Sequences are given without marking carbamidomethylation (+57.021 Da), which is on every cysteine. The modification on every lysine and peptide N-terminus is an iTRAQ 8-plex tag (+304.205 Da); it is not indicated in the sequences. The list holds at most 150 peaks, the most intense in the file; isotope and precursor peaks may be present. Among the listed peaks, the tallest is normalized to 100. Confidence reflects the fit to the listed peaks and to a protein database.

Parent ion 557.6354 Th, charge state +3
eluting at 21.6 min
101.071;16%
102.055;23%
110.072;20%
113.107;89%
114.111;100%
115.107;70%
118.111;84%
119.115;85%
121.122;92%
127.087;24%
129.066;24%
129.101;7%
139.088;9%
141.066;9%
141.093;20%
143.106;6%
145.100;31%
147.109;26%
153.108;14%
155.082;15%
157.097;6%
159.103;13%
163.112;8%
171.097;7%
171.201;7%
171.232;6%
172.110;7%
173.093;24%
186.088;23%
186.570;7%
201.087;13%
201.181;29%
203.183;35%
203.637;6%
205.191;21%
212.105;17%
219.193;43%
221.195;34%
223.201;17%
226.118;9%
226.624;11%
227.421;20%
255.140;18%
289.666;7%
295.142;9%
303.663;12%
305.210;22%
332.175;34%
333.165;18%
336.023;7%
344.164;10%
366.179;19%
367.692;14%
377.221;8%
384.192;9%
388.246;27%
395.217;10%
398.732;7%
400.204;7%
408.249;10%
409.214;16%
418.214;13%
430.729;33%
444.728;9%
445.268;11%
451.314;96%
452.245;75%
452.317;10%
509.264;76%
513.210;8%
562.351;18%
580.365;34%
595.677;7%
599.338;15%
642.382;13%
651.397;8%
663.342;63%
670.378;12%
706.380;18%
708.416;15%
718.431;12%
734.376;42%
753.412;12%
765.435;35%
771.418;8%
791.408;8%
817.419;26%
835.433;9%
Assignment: M[+15.9949]GPGATAGGAEK
ID confidence: very strong, 99%
Mods: oxidation on M1 | Calculated monoisotopic mass: 1669.8919 Da | Explained intensity: 56% | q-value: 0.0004 | From protein: small monomeric GTPase (RAB1A, A0A452EJN1) | Position in protein: 177-188 | Organism: Capra hircus
Peak annotations:
102.055  immonium E
113.107  tag reporter
114.111  tag reporter
115.107  tag reporter
118.111  tag reporter
119.115  tag reporter
121.122  tag reporter
186.088  int. AGG
226.118  int. PGA
305.210  tag ion
445.268  b2-64
451.314  y1
452.245  b1
452.317  y1 isotope
509.264  b2
562.351  y2-18
580.365  y2
599.338  b4-64
651.397  y3
663.342  b4
670.378  b5-64
706.380  a5
708.416  y4
734.376  b5
765.435  y5
817.419  b6-18
835.433  b6

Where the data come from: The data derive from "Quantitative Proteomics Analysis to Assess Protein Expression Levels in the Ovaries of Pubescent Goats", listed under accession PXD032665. The sample originates from Capra hircus. Recorded for this sample: strain: Anhui white goat; material: ovary; itraq mix: prepubertal and pubertal ovaries. enzyme=trypsin. Spectra were acquired on Q Exactive HF.